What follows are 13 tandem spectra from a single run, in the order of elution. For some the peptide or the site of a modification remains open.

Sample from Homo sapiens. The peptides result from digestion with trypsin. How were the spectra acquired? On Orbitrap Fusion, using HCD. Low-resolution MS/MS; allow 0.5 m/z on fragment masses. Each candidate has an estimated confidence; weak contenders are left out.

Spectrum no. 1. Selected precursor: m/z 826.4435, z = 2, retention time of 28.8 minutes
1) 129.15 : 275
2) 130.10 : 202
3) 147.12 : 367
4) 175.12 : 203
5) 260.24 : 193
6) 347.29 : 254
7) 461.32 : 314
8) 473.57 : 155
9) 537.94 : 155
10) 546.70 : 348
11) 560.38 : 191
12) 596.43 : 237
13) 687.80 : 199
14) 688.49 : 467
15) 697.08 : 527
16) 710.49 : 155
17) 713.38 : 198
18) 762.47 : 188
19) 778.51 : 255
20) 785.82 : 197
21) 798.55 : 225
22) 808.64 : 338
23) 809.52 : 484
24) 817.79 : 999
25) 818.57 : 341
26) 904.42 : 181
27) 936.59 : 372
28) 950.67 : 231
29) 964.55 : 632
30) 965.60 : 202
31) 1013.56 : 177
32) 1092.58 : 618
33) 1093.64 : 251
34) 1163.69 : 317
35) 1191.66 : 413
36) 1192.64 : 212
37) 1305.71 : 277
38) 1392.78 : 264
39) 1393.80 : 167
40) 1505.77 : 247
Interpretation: GSYRGGSISVQVNSIK, probability 99%
Fragment assignments: y1-H2O (129.15), y1 (147.12), y2 (260.24), y3 (347.29), y4 (461.32), y10++ or b11-H2O++ (537.94), y5 (560.38), b12++ (596.43), y6 (688.49), b14++ (697.08), b8 (778.51), prec-H2O++ (817.79), b10 (964.55), b10 iso1 (965.60), b11 (1092.58), b11 iso1 (1093.64), b12 (1191.66), b12 iso1 (1192.64), b13 (1305.71), b14 (1392.78), b14 iso1 (1393.80), b15 (1505.77)

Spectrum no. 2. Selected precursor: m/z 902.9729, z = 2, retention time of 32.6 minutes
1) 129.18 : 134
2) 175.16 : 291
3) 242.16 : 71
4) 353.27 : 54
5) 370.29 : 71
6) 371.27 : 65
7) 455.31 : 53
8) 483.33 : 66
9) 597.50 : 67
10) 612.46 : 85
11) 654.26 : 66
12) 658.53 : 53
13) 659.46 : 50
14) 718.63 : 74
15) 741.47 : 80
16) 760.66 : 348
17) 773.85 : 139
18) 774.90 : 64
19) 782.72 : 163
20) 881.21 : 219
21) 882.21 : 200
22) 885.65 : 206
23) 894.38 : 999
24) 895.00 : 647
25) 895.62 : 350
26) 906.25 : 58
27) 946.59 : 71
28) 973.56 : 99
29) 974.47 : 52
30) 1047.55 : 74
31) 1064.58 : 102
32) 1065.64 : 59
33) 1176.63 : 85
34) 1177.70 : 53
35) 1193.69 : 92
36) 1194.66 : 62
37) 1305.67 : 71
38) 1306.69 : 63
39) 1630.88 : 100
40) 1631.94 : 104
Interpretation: KLQLEETMPSPYGRR, probability 99%
Fragment assignments: y1 (175.16), b2 (242.16), b3-NH3 (353.27), a4 (455.31), b4 (483.33), y10++ (597.50), b5 (612.46), y12++ (718.63), b6 (741.47), y13++ (782.72), prec-H2O++ (894.38), y8-NH3 (946.59), b8 (973.56), b8 iso1 (974.47), y9-NH3 (1047.55), y9 (1064.58), y9 iso1 (1065.64), y10-NH3 (1176.63), y10-NH3 iso1 (1177.70), y10 (1193.69), y10 iso1 (1194.66), y11-NH3 (1305.67), y11-NH3 iso1 (1306.69), b14 (1630.88), b14 iso1 (1631.94)

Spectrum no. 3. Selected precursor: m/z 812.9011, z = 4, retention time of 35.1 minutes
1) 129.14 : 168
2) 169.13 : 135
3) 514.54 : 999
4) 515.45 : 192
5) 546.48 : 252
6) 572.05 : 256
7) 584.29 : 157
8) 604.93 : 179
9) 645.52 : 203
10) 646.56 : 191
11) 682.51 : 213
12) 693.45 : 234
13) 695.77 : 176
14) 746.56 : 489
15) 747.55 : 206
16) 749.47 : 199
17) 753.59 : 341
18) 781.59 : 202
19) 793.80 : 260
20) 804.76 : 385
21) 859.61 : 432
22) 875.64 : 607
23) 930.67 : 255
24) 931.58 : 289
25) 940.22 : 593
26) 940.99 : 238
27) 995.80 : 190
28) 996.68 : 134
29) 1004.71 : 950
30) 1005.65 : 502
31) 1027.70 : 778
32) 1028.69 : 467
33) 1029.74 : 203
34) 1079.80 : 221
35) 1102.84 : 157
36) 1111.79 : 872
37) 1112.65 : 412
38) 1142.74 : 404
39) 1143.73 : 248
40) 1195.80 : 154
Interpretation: TM[+15.9949]RPTQKDSETVDEDEEVDPALTVGTIKK, probability 99%
Fragment assignments: y1-H2O (129.14), y10++ (514.54), y5 (546.48), y11++ (572.05), b15+++ (584.29), y6 (645.52), b12++ (695.77), y7 (746.56), y7 iso1 (747.55), b13++ (753.59), y8 (859.61), b15++ (875.64), y9 (930.67), b16++ (940.22), b17++ (1004.71), y10 (1027.70), y10 iso1 (1028.69), b19++ (1111.79), y11 (1142.74), y11 iso1 (1143.73), y22++ or b21++ (1195.80)

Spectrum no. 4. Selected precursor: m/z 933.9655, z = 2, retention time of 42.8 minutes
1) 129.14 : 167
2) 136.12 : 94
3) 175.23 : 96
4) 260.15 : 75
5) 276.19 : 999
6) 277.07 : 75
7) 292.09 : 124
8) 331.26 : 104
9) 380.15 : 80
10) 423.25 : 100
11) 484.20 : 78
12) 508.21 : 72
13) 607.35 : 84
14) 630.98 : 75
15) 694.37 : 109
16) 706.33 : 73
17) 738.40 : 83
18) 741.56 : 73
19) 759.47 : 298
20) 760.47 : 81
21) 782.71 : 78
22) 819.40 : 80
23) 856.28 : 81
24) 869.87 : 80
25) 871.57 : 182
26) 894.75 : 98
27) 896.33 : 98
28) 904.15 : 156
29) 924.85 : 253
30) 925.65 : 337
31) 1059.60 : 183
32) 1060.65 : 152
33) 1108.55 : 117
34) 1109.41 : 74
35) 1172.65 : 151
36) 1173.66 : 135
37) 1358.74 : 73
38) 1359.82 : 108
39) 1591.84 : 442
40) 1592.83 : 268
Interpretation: FAMKEMGTPDVRIDTR, probability 90%
Fragment assignments: y1 (175.23), y2 (276.19), b5 (607.35), y11++ (630.98), b6 (738.40), y6-H2O (741.56), y6 (759.47), y6 iso1 (760.47), b8 (896.33), prec-H2O++ (924.85), b10 (1108.55), b10 iso1 (1109.41), b14 (1591.84), b14 iso1 (1592.83)

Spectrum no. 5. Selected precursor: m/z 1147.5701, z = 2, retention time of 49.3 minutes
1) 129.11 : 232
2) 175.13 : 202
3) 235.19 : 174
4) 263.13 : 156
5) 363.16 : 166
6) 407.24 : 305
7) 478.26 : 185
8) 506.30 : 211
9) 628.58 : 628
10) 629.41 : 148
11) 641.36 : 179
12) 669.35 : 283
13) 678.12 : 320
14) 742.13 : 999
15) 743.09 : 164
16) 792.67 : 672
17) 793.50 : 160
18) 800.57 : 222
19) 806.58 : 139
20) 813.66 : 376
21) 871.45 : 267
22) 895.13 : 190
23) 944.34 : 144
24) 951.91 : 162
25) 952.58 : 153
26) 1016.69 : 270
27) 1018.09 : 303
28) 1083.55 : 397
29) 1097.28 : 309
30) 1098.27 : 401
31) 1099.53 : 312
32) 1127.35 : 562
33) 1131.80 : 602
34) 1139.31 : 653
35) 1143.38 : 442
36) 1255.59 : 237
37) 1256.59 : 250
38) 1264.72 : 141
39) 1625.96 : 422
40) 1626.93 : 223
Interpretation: VYENYPTYDLTERKDFIK, probability 99%
Fragment assignments: y1-H2O (129.11), a2 (235.19), b2 (263.13), y3 (407.24), a4 (478.26), b4 (506.30), a5 (641.36), b5 (669.35), y6 (806.58), y13++ (813.66), y14++ (895.13), y15++ (951.91), y16++ (1016.69), b16++ (1018.09), y17++ (1098.27), y10 (1264.72), y13 (1625.96), y13 iso1 (1626.93)

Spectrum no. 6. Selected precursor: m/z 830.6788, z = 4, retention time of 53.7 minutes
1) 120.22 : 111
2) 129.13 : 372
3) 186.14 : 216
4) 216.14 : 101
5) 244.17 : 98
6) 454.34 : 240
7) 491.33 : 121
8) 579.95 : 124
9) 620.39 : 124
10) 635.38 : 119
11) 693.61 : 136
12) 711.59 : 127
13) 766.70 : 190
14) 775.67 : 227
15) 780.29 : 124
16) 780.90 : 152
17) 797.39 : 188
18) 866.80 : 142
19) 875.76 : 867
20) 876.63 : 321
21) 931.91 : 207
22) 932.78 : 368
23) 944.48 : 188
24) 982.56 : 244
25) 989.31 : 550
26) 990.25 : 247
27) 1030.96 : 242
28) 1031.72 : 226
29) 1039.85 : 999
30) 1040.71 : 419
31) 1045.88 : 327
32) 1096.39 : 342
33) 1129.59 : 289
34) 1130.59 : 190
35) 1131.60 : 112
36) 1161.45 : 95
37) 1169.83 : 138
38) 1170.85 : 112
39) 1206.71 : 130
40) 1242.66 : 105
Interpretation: GKPPDVSTEAFLTNLSIQSKQEETVESKEK, probability 90%
Fragment assignments: Imm-F (120.22), y1-H2O (129.13), b2 (186.14), y4 (491.33), y5 (620.39), y18+++ (693.61), y12++ (711.59), y13++ (775.67), y20+++ (780.29), y15++ (875.76), y16++ (931.91), b10 (982.56), y17++ (989.31), y18++ (1039.85), y28+++ (1045.88), y19++ (1096.39), b11 (1129.59), b11 iso1 (1130.59), y20++ (1169.83), y10 (1206.71), b12 (1242.66)

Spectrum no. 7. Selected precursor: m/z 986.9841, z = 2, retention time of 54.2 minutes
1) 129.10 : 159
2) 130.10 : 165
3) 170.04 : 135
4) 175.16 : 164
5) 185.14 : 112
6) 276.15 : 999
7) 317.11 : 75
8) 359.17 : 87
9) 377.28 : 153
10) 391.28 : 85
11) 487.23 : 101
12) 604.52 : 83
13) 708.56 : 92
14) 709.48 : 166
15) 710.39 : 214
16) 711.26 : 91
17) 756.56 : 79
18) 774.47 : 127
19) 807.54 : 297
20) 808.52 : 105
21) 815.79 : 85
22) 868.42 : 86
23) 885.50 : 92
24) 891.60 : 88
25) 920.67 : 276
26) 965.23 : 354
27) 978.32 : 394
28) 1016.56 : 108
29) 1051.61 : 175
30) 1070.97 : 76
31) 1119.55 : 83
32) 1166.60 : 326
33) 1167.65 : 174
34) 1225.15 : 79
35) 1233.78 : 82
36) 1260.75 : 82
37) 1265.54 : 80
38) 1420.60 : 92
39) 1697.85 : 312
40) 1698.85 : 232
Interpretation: LVGYTVRFDDVTSEDTR, probability 90%
Fragment assignments: y1 (175.16), a2 (185.14), y2 (276.15), y3 (391.28), y7 (807.54), y7 iso1 (808.52), prec-H2O++ (978.32), b9 (1051.61), b10 (1166.60), b10 iso1 (1167.65), b11 (1265.54), b15 (1697.85), b15 iso1 (1698.85)

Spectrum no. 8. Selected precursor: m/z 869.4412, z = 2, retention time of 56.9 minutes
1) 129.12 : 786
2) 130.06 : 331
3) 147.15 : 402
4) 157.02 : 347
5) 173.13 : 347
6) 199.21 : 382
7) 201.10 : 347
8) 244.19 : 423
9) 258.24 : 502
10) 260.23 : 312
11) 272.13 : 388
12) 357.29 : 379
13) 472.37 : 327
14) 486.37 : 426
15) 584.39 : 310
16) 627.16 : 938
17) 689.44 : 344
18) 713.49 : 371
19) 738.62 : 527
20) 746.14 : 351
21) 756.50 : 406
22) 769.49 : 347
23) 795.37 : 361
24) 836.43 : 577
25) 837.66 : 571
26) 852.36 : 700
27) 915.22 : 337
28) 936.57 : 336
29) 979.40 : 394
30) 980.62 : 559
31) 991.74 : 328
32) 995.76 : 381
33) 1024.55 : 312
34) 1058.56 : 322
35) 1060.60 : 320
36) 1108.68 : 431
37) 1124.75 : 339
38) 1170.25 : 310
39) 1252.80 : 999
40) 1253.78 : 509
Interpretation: MRAAFTAFEEAQLPR, probability 90%
Fragment assignments: y1-H2O (157.02), a2 (260.23), y2 (272.13), y5 (584.39), y6 (713.49), y9 (1060.60)

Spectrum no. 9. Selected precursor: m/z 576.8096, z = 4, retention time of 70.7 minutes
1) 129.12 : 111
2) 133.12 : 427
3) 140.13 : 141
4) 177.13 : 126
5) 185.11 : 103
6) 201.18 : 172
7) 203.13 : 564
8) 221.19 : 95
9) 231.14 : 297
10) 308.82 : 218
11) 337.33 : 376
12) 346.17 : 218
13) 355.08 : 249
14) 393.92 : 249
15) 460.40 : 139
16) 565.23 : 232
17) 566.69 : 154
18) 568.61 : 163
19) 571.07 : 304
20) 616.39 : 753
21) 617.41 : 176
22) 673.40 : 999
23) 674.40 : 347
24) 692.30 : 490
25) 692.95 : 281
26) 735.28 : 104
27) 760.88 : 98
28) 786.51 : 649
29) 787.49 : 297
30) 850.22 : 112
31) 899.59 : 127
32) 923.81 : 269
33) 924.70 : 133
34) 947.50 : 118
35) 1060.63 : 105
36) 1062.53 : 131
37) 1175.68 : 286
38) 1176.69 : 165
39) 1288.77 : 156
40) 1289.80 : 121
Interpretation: TEDLFENRLSSLIIGPSKER, probability 90%
Fragment assignments: a2 (203.13), b2 (231.14), y5++ (308.82), y6++ (337.33), b3 (346.17), y7++ (393.92), y5 (616.39), y5 iso1 (617.41), y6 (673.40), y6 iso1 (674.40), y18+++ (692.30), b6 or y19+++ (735.28), y7 (786.51), y7 iso1 (787.49), y15++ (850.22), y8 (899.59), y16++ (923.81)

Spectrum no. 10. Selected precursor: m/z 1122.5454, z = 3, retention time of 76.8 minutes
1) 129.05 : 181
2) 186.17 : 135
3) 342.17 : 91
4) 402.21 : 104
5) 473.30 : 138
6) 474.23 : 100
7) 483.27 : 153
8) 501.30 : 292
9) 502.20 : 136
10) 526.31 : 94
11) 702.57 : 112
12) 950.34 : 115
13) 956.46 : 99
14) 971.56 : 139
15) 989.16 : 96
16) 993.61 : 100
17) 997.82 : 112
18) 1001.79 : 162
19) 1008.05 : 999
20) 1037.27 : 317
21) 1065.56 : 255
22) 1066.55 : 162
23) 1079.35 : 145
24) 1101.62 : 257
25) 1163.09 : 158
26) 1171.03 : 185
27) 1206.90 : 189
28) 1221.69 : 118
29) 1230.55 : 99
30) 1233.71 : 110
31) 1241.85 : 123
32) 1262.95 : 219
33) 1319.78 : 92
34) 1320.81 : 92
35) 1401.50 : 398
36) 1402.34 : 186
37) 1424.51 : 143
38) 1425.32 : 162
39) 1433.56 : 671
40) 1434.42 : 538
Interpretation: GKSEVPEDLAGFIELFQTPSHTKESM[+15.9949]TNEK, probability 90%
Fragment assignments: y1-H2O (129.05), b2 (186.17), b4 (402.21), y4-H2O or a5 (473.30), b5-H2O (483.27), b5 (501.30), y26+++ (989.16), b11-H2O or y9-H2O (1065.56), y20++ (1171.03), b12 (1230.55), y22++ (1262.95), y25++ (1433.56)

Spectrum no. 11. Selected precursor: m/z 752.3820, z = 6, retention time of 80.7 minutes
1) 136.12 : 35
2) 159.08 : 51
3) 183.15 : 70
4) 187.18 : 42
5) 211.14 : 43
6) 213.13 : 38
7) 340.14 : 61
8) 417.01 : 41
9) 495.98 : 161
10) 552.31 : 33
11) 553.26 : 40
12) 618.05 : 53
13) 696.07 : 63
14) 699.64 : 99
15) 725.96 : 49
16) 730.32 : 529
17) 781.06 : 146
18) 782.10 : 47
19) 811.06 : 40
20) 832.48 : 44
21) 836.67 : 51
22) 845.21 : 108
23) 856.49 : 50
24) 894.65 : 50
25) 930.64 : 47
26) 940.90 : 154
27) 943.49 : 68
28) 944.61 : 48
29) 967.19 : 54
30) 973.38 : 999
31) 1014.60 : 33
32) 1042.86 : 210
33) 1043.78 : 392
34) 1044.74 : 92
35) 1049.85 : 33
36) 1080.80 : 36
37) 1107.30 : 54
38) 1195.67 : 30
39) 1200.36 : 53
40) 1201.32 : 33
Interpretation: VSTDLLREGAPIEPDPPVSHWKPEAVQYYEDGARIEAAFR, probability 90%
Fragment assignments: Imm-Y (136.12), b2 (187.18), y9++ (495.98), y10++ (553.26), y12++ (699.64), y13++ (781.06), y14++ (845.21), y24+++ (940.90), a9 (943.49), a10 (1014.60), y18++ or b10 (1042.86), y27+++ (1043.78), y19++ (1107.30), y20++ (1200.36)

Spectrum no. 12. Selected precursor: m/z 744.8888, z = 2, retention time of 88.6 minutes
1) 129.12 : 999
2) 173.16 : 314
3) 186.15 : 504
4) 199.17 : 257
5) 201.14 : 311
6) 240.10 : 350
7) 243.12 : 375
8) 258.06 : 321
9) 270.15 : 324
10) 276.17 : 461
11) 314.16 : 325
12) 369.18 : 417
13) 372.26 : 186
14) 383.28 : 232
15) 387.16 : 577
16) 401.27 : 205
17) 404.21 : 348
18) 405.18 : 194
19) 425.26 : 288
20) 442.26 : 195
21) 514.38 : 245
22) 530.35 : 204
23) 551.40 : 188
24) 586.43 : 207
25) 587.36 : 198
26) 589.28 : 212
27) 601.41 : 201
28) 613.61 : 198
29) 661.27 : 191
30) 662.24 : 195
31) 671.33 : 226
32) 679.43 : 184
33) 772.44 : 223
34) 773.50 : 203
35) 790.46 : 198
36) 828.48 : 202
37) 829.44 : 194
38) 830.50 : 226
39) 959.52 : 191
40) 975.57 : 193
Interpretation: KGKSFLMDFM[+15.9949]LR, probability 50%; KGKSFLM[+15.9949]DFMLR, probability 40%
The doubt is over which residue is modified.
Fragment assignments, taking the likeliest candidate: b2 (186.15), y2-H2O (270.15), b3 (314.16), b4-H2O (383.28), b4 (401.27), b5-H2O (530.35), b10++ (601.41), b6 (661.27), y5-H2O (679.43), y6 (828.48)

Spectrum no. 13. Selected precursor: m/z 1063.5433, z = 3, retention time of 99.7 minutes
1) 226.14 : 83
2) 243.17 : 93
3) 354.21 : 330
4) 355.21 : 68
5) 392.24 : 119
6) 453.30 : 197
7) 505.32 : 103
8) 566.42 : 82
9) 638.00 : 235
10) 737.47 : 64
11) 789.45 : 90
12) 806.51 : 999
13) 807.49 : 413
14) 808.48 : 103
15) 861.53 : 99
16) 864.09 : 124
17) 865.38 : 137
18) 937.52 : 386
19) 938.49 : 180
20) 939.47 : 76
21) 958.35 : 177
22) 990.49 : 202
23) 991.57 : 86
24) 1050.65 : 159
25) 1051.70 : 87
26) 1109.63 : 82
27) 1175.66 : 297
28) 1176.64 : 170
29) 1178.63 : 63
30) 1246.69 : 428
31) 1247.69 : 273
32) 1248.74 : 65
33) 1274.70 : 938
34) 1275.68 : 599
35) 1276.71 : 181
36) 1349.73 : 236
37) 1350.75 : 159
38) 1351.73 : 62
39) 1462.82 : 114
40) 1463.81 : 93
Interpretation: RYWQNLEANVPGAQVLGNQIMPGFLNMK, probability 90%
Fragment assignments: y3 (392.24), y4 (505.32), b10++ (638.00), y7-NH3 (789.45), y7 (806.51), y7 iso1 (807.49), b6 (861.53), b15++ (864.09), y8 (937.52), y8 iso1 (938.49), y18++ (958.35), b7 (990.49), b7 iso1 (991.57), y9 (1050.65), y9 iso1 (1051.70), b9 (1175.66), b9 iso1 (1176.64), y10 (1178.63), a10 (1246.69), b10 (1274.70), b10 iso1 (1275.68), y12 (1349.73), y12 iso1 (1350.75), y13 (1462.82), y13 iso1 (1463.81)